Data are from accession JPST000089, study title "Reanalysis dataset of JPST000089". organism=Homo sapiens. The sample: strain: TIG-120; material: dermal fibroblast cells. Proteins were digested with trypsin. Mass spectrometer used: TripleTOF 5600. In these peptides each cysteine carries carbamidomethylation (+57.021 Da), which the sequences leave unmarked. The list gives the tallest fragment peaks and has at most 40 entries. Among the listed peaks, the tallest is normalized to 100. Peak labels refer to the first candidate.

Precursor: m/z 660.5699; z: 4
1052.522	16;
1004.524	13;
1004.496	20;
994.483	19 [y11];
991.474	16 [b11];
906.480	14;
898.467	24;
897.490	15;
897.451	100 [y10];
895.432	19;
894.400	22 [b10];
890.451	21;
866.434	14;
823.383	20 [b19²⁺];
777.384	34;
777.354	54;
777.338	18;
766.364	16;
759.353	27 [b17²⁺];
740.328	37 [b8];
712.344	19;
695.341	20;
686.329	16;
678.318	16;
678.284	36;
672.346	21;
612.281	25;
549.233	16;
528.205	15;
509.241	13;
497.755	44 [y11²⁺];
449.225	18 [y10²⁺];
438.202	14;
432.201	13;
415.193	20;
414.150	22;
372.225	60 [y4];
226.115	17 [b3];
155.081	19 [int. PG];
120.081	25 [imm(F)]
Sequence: GAPGDRGEPGPPGPAGFAGPPGADGQPGAK [90%]
Modifications: none | Theoretical neutral mass: 2638.2524 Da | Precursor mass error: -0.7 ppm | Matched intensity: 44% | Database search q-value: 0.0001 | From protein: Collagen alpha-1(I) chain (COL1A1, P02452) | Species: Homo sapiens | Residues whose order the peaks leave open: G1-P3, G4-E8, P9-G10, P12-F17, A18-G19, P21-Q26, P27-K30